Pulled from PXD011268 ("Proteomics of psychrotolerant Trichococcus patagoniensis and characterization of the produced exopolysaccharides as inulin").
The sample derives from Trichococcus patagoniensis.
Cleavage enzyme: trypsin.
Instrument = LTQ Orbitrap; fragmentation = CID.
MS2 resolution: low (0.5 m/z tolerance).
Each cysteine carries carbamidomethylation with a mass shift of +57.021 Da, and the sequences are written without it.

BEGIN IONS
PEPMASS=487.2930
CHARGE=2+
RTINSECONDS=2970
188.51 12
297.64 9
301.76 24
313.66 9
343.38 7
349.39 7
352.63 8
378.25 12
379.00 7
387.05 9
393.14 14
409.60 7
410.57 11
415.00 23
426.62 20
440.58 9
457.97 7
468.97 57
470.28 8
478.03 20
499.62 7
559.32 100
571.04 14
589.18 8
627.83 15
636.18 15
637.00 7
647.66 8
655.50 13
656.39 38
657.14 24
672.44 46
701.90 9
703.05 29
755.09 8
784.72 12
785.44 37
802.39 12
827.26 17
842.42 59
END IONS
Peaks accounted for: y5 at 559.32 | y6 at 672.44 | y7 at 785.44 | y7^2+ at 393.14 | y8 at 842.42 | b4 at 415.00 | b8 at 827.26 | y4-18 at 470.28 | precursor-18^2+ at 478.03
Suggested sequence: MGLLADLLK [confident]
Mods: none | Molecular formula: C44H80N10O12S | Error: +3.8 ppm | Matched intensity: 43% | Cleavages seen: 5 of 8 | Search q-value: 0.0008 | Protein match: Single-stranded-DNA-specific exonuclease RecJ (C8U37_10923, A0A2T5IKB7) | Residues: 638-646 | Protein's organism: Trichococcus patagoniensis | Stretches of unproven order: A5-L8